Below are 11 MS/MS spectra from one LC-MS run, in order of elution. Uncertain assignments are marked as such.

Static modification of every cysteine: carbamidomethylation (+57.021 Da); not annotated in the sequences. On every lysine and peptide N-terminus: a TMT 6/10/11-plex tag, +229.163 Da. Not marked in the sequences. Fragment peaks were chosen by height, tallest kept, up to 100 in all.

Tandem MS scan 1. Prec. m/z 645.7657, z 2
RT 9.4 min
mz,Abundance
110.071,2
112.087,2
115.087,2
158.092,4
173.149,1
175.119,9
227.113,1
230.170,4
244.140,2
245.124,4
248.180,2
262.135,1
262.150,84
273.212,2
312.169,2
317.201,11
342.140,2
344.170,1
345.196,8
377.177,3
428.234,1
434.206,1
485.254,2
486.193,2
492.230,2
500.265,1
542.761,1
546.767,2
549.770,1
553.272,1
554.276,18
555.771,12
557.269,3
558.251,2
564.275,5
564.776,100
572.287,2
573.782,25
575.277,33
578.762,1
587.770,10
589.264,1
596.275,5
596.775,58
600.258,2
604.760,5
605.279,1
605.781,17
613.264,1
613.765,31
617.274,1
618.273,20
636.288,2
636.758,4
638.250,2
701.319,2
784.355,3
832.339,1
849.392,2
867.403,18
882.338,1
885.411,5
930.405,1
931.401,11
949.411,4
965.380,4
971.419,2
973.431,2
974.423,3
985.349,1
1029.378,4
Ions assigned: 175.119: y1 +R, 262.150: y2 +S, 377.177: y3 +D, 575.277: y5 +PT, 345.196: b1 +D, 492.230: b2 +M[+15.9949], 1029.378: b7, 158.092: y1-NH3, 244.140: y2-H2O, 245.124: y2-NH3, 557.269: y5-H2O, 558.251: y5-NH3, 701.319: y7-H3PO4, 882.338: y8-CH4SO, 428.234: b2-CH4SO, 485.254: b3-CH4SO, 618.273: b4-H3PO4, 931.401: b7-H3PO4, 965.380: b7-CH4SO, 317.201: a1, 596.775: prec-H3PO4++, 613.765: prec-CH4SO++, 636.758: prec-H2O++, 112.087: Imm-R-NH3, 230.170: tag ion
Proposed peptide: DM[+15.9949]GS[+79.9663]PTDSR (confidence 0.99)

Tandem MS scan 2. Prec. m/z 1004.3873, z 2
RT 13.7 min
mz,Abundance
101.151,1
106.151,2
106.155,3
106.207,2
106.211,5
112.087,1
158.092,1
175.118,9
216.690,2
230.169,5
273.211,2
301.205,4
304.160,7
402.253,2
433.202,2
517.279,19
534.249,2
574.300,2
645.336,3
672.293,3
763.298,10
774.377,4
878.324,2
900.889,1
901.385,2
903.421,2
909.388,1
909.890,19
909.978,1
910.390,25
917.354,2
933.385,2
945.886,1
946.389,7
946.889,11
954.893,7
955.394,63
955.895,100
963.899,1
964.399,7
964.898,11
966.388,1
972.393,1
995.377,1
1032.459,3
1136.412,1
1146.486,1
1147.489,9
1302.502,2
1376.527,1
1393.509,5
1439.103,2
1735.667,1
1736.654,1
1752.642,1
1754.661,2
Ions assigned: 175.118: y1 +R, 304.160: y2 +E, 433.202: y3 +E, 534.249: y4 +T, 301.205: b1 +A, 402.253: b2 +T, 517.279: b3 +D, 574.300: b4 +G, 645.336: b5 +A, 774.377: b6 +E, 903.421: b7 +E, 1032.459: b8 +E, 1147.489: b9 +D, 158.092: y1-NH3, 763.298: y6-H3PO4, 878.324: y7-H3PO4, 1136.412: y9-H3PO4, 1393.509: y12-H3PO4, 1376.527: b11-H3PO4, 1735.667: b14-H3PO4, 273.211: a1, 955.394: prec-H3PO4++, 995.377: prec-H2O++, 112.087: Imm-R-NH3, 230.169: tag ion, 955.895: prec-H3PO4++ M+1
Proposed peptide: ATDGAEEEDCS[+79.9663]TEER (confidence 0.98)

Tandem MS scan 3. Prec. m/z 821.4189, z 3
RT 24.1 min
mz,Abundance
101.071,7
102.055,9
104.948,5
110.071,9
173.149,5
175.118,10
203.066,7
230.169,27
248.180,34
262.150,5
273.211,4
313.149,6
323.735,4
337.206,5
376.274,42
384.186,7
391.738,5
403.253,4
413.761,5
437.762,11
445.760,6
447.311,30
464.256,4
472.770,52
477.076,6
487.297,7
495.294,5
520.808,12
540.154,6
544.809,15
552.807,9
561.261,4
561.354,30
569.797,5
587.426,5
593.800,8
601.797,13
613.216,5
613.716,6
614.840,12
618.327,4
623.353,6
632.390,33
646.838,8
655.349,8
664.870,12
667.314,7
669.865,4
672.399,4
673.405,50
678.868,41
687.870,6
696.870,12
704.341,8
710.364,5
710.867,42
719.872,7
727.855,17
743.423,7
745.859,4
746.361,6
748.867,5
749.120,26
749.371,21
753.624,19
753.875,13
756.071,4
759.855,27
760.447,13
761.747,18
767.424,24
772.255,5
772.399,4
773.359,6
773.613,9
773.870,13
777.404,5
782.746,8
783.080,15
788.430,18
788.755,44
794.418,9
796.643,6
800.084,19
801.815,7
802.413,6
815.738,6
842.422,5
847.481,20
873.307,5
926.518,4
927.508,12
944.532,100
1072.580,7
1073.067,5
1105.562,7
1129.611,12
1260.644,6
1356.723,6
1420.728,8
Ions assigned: 376.274: y1 +K, 447.311: y2 +A, 561.354: y3 +N, 632.390: y4 +A, 760.447: y5 +Q, 847.481: y6 +S, 944.532: y7 +P, 472.770: y7++, 1129.611: y9 +GQ, 1260.644: y10 +M, 587.426: b1 +K, 601.797: b6++, 667.314: b7++ +M, 759.855: b9++ +GQ, 743.423: y5-NH3, 926.518: y7-H2O, 927.508: y7-NH3, 464.256: y7-NH3++, 445.760: b4-H3PO4++, 495.294: b5-H3PO4++, 552.807: b6-H3PO4++, 618.327: b7-H3PO4++, 646.838: b8-H3PO4++, 1420.728: b9-H3PO4, 710.867: b9-H3PO4++, 788.755: prec-H3PO4+++, 800.084: prec-CH4SO+++, 815.738: prec-NH3+++, 313.149: internal-QPS, 384.186: internal-PSQA, 101.071: Imm-Q, 230.169: tag ion
Proposed peptide: KSM[+15.9949]S[+79.9663]VDMGQPSQANAK (confidence 0.85); alternatively KS[+79.9663]M[+15.9949]SVDMGQPSQANAK (confidence 0.15)
Too few site-determining ions to place the modification firmly.

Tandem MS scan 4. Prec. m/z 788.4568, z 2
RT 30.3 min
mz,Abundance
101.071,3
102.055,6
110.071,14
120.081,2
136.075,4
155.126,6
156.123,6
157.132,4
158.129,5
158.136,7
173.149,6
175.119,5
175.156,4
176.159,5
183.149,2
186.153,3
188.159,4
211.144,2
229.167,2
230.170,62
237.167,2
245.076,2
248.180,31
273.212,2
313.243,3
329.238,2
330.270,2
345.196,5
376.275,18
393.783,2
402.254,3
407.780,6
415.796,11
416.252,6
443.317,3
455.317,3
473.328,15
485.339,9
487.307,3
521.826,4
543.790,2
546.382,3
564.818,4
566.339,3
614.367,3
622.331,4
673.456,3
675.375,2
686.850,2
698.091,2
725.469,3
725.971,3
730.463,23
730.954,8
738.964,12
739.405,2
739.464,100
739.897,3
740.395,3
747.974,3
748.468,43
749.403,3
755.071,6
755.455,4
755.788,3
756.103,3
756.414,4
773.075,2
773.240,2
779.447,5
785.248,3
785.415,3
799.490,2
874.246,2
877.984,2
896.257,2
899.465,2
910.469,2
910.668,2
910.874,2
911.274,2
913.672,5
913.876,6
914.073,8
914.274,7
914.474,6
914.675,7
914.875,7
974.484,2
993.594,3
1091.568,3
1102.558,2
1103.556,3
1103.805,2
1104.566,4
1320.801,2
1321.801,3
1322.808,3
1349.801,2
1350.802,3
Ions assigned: 376.275: y1 +K, 546.382: y3 +GL, 730.463: y5 +PS, 1091.568: y8 +PPS[+79.9663], 329.238: b1 +V, 485.339: b2 +R, 799.490: y6-H3PO4, 993.594: y8-H3PO4, 748.468: b5-H3PO4, 739.464: prec-H3PO4++, 779.447: prec-H2O++, 230.170: tag ion
Proposed peptide: VRPPS[+79.9663]PSGLK (confidence 0.98)

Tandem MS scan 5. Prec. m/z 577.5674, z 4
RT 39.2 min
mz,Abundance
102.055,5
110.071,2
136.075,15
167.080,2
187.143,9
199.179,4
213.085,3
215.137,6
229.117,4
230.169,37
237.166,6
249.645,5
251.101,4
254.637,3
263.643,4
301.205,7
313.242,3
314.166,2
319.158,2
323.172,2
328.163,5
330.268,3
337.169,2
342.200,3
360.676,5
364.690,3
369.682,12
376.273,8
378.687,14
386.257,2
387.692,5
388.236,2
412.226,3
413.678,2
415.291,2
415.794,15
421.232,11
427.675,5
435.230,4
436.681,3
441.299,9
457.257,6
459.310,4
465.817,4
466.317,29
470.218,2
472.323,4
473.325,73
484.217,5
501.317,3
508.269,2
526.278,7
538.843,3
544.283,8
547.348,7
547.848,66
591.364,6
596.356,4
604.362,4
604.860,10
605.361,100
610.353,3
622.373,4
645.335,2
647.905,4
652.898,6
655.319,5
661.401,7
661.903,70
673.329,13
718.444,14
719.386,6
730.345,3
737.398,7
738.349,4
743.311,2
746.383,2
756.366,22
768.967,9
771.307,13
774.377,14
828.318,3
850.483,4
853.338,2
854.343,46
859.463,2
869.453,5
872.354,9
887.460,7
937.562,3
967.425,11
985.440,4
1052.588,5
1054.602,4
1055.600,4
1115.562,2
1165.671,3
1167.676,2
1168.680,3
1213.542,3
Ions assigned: 376.273: y1 +K, 473.325: y2 +P, 237.166: y2++, 415.794: y3++ +K, 466.317: y4++ +T, 547.848: y5++ +Y, 605.361: y6++ +D, 661.903: y7++ +L, 718.444: y8++ +L, 768.967: y9++ +T, 301.205: b1 +A, 388.236: b2 +S, 771.307: b5 +S[+79.9663]SE, 872.354: b6 +T, 985.440: b7 +L, 1213.542: b9 +LD, 538.843: y5-H2O++, 596.356: y6-H2O++, 652.898: y7-H2O++, 457.257: b3-H3PO4, 544.283: b4-H3PO4, 673.329: b5-H3PO4, 774.377: b6-H3PO4, 854.343: b6-H2O, 887.460: b7-H3PO4, 967.425: b7-H2O, 1115.562: b9-H3PO4, 743.311: a5, 187.143: internal-TL-CO, 215.137: internal-TL, 229.117: internal-LD, 342.200: internal-LLD, 441.299: internal-TK-H2O, 459.310: internal-TK, 604.362: internal-YTK-H2O, 622.373: internal-YTK, 737.398: internal-DYTK, 102.055: Imm-E, 136.075: Imm-Y, 230.169: tag ion
Proposed peptide: ASS[+79.9663]SETLLDYTKPK (confidence 0.70); alternatively ASSS[+79.9663]ETLLDYTKPK (confidence 0.20)
Too few site-determining ions to place the modification firmly.

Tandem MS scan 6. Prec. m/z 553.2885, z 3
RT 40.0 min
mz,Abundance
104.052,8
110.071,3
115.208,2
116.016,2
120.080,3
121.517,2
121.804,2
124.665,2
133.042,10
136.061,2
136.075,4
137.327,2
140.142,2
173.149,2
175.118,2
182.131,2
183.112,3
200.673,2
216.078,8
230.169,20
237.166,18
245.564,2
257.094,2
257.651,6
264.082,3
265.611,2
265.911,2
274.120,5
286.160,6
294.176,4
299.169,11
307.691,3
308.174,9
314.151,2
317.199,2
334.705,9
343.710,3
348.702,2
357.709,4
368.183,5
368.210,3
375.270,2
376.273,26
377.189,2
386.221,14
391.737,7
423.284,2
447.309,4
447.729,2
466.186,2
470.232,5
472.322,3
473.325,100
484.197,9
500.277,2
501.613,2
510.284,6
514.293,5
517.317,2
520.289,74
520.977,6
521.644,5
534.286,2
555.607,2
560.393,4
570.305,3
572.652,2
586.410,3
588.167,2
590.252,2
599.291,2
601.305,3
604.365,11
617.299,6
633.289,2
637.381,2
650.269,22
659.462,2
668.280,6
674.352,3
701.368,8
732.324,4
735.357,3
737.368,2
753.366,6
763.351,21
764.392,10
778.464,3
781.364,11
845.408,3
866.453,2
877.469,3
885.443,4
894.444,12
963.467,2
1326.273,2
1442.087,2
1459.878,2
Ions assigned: 376.273: y1 +K, 473.325: y2 +P, 237.166: y2++, 604.365: y3 +M, 764.392: y4 +C, 877.469: y5 +I, 317.199: b1 +S, 484.197: b2 +S[+79.9663], 668.280: b4 +PS, 781.364: b5 +I, 894.444: b6 +I, 386.221: b2-H3PO4, 466.186: b2-H2O, 570.305: b4-H3PO4, 650.269: b4-H2O, 763.351: b5-H2O, 753.366: a5, 866.453: a6, 274.120: internal-IC, 104.052: Imm-M, 133.042: Imm-C(cam), 230.169: tag ion
Proposed peptide: SS[+79.9663]PSIICMPK (confidence 0.98)

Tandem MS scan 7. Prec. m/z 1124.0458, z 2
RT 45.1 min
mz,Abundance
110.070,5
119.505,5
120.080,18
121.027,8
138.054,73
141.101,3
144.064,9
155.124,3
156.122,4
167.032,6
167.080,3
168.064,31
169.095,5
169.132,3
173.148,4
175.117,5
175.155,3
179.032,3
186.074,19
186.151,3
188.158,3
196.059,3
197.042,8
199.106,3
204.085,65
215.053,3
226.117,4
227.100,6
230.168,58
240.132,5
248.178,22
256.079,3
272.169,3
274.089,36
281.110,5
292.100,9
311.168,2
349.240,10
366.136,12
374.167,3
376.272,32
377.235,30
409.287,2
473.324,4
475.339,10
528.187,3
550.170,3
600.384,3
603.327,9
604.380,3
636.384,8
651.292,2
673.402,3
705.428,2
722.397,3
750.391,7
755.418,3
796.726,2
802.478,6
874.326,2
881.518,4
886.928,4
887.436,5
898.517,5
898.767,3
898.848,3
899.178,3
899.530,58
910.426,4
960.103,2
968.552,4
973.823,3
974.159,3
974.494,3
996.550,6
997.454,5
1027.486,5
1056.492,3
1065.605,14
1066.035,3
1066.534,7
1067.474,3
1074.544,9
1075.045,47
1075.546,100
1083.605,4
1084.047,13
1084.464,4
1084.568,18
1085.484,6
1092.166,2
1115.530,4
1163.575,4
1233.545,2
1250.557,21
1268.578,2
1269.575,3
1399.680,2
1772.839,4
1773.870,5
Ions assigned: 376.272: y1 +K, 475.339: y2 +V, 604.380: y3 +E, 705.428: y4 +T, 802.478: y5 +P, 899.530: y6 +P, 1066.534: y7 +S[+79.9663], 1163.575: y8 +P, 377.235: b1 +F, 603.327: b3 +PE, 750.391: b4 +F, 910.426: b5 +C, 997.454: b6 +S, 881.518: y6-H2O, 968.552: y7-H3PO4, 1065.605: y8-H3PO4, 1772.839: y14-H3PO4, 886.928: y14-H3PO4++, 1250.557: b9-H3PO4, 349.240: a1, 722.397: a4, 1075.045: prec-H3PO4++, 374.167: internal-PEF, 120.080: Imm-F, 230.168: tag ion, 887.436: y14-H3PO4++ M+1, 1075.546: prec-H3PO4++ M+1
Proposed peptide: FPEFCSSPS[+79.9663]PPTEVK (confidence 0.98)

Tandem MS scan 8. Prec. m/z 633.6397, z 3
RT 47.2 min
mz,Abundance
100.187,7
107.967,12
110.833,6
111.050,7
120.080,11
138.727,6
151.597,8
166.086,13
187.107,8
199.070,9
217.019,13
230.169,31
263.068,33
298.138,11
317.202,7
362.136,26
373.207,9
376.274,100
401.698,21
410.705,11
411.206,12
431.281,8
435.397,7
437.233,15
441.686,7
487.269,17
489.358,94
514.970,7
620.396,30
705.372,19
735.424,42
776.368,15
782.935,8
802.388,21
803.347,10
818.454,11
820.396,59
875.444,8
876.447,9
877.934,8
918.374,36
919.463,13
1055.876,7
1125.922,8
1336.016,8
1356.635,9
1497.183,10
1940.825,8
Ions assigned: 376.274: y1 +K, 489.358: y2 +L, 620.396: y3 +M, 735.424: y4 +D, 317.202: b1 +S, 803.347: b5, 918.374: b6 +D, 818.454: y5-CH4SO, 487.269: b3-H3PO4, 705.372: b5-H3PO4, 820.396: b6-H3PO4, 919.463: b7-H3PO4, 263.068: internal-M[+15.9949]D, 362.136: internal-DVM[+15.9949], 120.080: Imm-F, 230.169: tag ion
Proposed peptide: STS[+79.9663]FADVM[+15.9949]DMLK (confidence 0.65); alternatively ST[+79.9663]SFADVM[+15.9949]DMLK (confidence 0.30)
Too few site-determining ions to place the modification firmly.

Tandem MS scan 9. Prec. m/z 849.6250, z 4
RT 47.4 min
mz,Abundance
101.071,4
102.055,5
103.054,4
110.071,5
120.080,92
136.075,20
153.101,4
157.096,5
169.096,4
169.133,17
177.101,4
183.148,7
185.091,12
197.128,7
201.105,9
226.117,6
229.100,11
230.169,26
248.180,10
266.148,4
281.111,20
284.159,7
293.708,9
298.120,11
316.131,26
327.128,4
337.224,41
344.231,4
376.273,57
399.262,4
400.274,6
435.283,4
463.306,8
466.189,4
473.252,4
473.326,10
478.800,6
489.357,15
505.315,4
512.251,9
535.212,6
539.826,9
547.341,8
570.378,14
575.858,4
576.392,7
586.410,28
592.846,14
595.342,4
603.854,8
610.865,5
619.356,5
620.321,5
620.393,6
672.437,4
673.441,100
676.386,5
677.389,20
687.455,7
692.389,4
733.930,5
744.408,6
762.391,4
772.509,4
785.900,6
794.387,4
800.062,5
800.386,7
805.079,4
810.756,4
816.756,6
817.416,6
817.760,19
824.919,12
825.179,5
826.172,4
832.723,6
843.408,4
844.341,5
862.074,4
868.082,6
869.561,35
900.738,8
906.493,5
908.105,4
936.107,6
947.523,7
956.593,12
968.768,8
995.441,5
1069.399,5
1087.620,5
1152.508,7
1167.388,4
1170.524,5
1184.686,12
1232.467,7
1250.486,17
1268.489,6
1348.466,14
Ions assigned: 376.273: y1 +K, 505.315: y2 +E, 539.826: y5++ +SKE, 603.854: y6++ +Q, 677.389: y7++ +F, 733.930: y8++ +L, 400.274: b2 +GL, 547.341: b3 +F, 676.386: b4 +E, 595.342: y6-NH3++, 101.071: Imm-Q, 102.055: Imm-E, 120.080: Imm-F, 230.169: tag ion
Proposed peptide: GLFES[+79.9663]DS[+79.9663]DDDDDDNLFQSKEEK (confidence 0.90)

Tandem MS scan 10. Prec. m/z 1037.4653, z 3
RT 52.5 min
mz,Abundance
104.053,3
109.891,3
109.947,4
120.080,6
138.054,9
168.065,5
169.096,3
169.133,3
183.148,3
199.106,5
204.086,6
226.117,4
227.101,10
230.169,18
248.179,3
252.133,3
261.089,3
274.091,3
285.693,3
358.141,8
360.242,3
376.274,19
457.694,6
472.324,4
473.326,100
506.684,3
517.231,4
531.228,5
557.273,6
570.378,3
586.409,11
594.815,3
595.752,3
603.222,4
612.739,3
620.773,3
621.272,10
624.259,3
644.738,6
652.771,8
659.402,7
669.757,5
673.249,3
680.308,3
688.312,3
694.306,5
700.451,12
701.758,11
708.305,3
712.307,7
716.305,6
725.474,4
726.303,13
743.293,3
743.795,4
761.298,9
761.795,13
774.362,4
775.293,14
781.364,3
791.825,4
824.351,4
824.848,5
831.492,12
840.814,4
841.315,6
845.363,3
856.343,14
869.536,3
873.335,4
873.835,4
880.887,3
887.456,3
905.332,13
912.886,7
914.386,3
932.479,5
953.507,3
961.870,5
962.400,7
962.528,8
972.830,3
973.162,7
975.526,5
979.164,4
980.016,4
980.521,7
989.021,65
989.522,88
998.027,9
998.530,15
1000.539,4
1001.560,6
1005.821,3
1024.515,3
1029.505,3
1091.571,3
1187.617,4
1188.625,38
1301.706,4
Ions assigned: 376.274: y1 +K, 473.326: y2 +P, 586.409: y3 +L, 700.451: y4 +N, 831.492: y5 +M, 962.528: y6 +M, 1091.571: y7 +E, 1188.625: y8 +P, 594.815: y8++, 1301.706: y9 +L, 621.272: b3 +M[+15.9949]ED, 708.305: b4 +S, 845.363: b5 +H, 506.684: b6++ +S[+79.9663], 644.738: b8++ +FE, 673.249: b9++ +G, 701.758: b10++ +G, 775.293: b11++ +F, 840.814: b12++ +M, 905.332: b13++ +E, 961.870: b14++ +L, 557.273: b3-CH4SO, 781.364: b5-CH4SO, 914.386: b6-H3PO4, 457.694: b6-H3PO4++, 531.228: b7-H3PO4++, 595.752: b8-H3PO4++, 624.259: b9-H3PO4++, 652.771: b10-H3PO4++, 726.303: b11-H3PO4++, 791.825: b12-H3PO4++, 856.343: b13-H3PO4++, 912.886: b14-H3PO4++, 680.308: a4, 199.106: internal-PE-CO, 227.101: internal-PE, 261.089: internal-ME, 358.141: internal-PEM, 603.222: internal-PEMMN, 716.305: internal-PEMMNL, 104.053: Imm-M, 120.080: Imm-F, 230.169: tag ion, 841.315: b12++ M+1
Proposed peptide: M[+15.9949]EDSHS[+79.9663]FEGGFMELPEMMNLPK (confidence 0.98)

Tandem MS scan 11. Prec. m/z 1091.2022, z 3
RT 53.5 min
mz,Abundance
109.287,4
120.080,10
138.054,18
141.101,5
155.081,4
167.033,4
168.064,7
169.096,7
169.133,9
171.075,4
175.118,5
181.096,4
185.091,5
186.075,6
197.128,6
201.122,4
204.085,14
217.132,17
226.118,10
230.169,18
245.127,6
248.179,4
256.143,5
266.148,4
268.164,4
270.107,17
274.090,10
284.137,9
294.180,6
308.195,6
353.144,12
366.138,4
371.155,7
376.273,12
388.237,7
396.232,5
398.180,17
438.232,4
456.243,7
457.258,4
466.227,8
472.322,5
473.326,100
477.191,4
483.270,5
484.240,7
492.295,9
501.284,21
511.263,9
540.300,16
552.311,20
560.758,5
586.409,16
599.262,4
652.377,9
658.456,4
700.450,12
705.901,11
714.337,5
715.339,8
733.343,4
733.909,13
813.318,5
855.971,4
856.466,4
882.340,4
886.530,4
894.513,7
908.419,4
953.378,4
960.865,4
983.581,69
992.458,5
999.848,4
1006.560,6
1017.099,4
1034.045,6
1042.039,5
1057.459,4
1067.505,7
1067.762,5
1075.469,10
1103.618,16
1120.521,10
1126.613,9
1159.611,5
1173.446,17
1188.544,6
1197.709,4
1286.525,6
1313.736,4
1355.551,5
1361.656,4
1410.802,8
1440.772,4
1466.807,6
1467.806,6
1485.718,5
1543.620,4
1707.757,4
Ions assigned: 376.273: y1 +K, 473.326: y2 +P, 586.409: y3 +L, 700.450: y4 +N, 886.530: y5 +W, 983.581: y6 +P, 492.295: y6++, 1197.709: y8 +TL, 1466.807: y11 +PGD, 733.909: y11++, 855.971: y13++ +PF, 388.237: b2 +SA, 813.318: b5 +S[+79.9663]EE, 1173.446: b9, 1286.525: b10 +L, 457.258: b3-H3PO4, 715.339: b5-H3PO4, 882.340: b6-H2O, 953.378: b7-H2O, 1075.469: b9-H3PO4, 1188.544: b10-H3PO4, 1355.551: b11-H2O, 1543.620: b13-H2O, 270.107: internal-PGD, 371.155: internal-PGDT, 398.180: internal-PWN, 484.240: internal-PGDTL, 511.263: internal-LPWN, 120.080: Imm-F, 230.169: tag ion, 856.466: y13++ M+1, 1467.806: y11 M+1
Proposed peptide: SAS[+79.9663]EESASDLSTSPFPGDTLPWNLPK (confidence 0.95)

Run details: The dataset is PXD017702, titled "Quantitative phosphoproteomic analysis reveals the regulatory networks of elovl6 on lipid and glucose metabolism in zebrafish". The analysed material came from Danio rerio. Digestion enzyme: trypsin. Run on Q Exactive Plus, fragmented with HCD.